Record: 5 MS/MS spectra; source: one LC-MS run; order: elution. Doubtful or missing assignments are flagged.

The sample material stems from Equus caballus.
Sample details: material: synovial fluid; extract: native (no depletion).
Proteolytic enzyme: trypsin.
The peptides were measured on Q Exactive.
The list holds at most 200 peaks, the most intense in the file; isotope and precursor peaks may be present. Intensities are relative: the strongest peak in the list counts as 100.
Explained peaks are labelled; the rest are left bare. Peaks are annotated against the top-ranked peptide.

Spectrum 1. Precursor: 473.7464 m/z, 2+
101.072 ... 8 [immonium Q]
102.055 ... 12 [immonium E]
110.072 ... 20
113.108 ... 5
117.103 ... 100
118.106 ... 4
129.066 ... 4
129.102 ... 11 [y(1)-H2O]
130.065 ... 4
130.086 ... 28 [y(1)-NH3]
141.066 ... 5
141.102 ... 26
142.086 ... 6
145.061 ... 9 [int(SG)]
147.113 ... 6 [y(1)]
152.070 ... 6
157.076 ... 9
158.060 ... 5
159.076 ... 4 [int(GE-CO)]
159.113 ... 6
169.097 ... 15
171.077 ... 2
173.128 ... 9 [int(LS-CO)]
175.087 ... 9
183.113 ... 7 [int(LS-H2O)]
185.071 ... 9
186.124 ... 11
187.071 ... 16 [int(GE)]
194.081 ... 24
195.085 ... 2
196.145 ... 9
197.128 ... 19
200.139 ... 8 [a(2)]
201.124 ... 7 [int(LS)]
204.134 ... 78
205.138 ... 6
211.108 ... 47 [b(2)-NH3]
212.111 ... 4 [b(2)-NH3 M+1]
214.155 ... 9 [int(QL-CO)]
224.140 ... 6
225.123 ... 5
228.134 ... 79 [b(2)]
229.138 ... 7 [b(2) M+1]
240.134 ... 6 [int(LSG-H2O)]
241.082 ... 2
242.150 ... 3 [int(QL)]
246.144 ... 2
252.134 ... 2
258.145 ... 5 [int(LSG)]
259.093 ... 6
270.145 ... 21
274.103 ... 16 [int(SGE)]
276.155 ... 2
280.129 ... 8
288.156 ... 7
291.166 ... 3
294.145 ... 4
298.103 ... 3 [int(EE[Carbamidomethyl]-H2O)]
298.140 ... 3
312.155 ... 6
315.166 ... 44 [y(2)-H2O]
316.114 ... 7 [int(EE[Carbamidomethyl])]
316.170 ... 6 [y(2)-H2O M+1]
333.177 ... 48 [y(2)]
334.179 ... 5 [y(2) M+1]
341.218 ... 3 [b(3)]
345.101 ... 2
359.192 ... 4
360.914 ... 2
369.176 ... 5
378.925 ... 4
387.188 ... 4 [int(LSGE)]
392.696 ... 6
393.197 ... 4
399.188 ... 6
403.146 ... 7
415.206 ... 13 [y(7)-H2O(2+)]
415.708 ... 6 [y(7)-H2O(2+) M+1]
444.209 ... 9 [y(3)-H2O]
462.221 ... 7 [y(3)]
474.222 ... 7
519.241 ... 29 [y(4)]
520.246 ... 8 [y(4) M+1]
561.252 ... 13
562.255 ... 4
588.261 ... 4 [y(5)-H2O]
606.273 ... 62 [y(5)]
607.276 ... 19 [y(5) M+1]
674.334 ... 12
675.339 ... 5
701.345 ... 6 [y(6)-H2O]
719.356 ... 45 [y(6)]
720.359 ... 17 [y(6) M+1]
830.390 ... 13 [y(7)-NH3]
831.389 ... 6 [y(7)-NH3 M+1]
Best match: VQLSGEE[Carbamidomethyl]K
P(correct): 45%
Next best: VQLSGE[Carbamidomethyl]EK (prob. 25%); something unlisted (prob. 30%)
Too few site-determining ions to place the modification firmly.

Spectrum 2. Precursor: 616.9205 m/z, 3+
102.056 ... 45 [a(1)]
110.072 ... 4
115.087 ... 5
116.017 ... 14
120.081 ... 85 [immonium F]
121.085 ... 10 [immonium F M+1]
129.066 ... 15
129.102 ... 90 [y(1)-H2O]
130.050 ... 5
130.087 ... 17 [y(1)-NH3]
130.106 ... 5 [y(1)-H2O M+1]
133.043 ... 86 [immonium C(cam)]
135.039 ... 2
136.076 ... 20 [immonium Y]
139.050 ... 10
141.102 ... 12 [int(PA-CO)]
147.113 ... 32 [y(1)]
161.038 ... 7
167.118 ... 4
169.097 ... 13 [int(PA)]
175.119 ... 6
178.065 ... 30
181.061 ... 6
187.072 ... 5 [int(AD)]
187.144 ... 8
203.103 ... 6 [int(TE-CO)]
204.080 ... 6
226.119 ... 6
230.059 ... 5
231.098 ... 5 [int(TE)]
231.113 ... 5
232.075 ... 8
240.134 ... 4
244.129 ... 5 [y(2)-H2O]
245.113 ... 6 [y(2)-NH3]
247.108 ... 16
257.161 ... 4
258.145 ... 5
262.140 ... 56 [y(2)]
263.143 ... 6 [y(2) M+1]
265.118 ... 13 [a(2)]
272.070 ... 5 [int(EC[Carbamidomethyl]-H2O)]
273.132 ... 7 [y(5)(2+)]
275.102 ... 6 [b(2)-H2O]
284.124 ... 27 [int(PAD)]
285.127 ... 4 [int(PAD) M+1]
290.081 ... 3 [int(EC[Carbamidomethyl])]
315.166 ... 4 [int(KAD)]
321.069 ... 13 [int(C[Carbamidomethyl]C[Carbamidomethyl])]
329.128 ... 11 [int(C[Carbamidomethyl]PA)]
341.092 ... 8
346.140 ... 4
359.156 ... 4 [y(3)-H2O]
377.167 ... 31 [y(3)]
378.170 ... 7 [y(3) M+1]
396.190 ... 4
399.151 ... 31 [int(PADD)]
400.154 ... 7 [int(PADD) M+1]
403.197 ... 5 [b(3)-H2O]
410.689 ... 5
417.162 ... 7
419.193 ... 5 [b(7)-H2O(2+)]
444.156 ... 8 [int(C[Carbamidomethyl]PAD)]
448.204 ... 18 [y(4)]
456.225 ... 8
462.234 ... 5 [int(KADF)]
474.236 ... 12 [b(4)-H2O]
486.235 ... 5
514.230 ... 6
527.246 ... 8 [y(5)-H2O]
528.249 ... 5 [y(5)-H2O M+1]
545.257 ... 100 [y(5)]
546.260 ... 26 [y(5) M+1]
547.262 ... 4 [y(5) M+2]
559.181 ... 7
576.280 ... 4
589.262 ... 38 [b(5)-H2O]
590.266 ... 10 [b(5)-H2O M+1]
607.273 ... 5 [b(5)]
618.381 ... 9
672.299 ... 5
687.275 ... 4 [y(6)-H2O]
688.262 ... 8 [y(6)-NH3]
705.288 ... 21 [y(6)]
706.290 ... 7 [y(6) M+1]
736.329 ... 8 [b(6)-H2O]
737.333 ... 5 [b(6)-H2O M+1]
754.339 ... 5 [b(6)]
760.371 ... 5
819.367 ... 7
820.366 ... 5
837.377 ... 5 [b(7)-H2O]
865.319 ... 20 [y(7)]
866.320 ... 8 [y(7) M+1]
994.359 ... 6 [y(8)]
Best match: EYKADFTEC[Carbamidomethyl]C[Carbamidomethyl]PADDK
P(correct): 99%
Next best: -
Taxon: Equus caballus

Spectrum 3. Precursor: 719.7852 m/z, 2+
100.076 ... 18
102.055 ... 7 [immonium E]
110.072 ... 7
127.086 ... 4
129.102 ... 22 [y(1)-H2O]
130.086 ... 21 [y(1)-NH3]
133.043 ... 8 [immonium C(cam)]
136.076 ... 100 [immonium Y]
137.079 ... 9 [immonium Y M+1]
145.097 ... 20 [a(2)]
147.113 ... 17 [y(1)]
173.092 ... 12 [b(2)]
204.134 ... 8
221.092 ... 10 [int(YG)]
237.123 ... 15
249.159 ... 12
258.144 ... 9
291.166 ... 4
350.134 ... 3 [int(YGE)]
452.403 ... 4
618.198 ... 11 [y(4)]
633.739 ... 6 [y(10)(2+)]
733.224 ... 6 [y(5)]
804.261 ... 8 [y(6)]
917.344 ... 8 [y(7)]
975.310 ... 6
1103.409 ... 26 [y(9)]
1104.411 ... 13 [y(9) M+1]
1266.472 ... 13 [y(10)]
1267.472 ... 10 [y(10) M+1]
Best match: ATYGELADC[Carbamidomethyl]C[Carbamidomethyl]EK and a sodium ion in place of a proton (+21.982 Da), position not fixed by the fragments
P(correct): 90%
Next best: -
Taxon: Equus caballus

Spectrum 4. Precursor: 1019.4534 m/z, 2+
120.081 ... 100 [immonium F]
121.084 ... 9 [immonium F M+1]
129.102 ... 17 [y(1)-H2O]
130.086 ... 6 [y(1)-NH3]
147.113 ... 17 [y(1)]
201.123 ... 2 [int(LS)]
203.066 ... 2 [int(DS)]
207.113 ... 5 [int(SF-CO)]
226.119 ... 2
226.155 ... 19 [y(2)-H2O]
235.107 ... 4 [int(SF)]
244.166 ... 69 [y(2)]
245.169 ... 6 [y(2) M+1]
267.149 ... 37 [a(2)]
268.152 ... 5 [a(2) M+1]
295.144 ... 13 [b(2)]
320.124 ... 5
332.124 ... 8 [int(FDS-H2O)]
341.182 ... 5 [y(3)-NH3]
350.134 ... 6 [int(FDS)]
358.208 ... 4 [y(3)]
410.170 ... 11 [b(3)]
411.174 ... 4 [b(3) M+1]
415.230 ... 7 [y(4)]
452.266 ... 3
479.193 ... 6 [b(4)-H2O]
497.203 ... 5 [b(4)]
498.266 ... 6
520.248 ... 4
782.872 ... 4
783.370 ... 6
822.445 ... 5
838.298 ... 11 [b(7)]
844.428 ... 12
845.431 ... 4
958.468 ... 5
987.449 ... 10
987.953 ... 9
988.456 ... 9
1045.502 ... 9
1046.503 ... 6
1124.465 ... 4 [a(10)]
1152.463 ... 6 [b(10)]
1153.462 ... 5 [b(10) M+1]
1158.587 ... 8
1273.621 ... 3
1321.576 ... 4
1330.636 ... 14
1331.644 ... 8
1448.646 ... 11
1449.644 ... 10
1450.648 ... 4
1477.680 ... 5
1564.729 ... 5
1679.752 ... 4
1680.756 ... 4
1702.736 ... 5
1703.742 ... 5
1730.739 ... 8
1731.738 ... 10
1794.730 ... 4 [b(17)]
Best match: FFDSFGDLSNP[Oxidation]GAVMGNPK and a sodium ion in place of a proton (+21.982 Da), position not fixed by the fragments
P(correct): 80%
Next best: FFDSFGDLSNPGAVM[Oxidation]GNPK, carrying a sodium ion in place of a proton (+21.982 Da) at an undetermined site (prob. 5%)
Too few site-determining ions to place the modification firmly.
Taxon: Equus caballus

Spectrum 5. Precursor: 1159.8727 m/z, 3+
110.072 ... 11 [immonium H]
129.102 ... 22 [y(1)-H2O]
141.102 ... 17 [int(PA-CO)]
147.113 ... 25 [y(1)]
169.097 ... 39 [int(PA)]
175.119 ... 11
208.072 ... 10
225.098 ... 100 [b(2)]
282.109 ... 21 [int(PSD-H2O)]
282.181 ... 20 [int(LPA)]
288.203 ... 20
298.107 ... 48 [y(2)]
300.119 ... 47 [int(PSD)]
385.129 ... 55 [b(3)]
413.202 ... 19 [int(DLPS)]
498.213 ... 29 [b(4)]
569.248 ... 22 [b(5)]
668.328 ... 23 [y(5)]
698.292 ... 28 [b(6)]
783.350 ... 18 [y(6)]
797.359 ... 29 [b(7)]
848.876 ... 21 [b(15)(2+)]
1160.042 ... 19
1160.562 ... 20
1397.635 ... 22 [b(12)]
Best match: SHC[Carbamidomethyl]IAEVKEDDLPSDLPALAADFAEDKEIC[Trioxidation]K
P(correct): 40%
Next best: something unlisted (prob. 60%)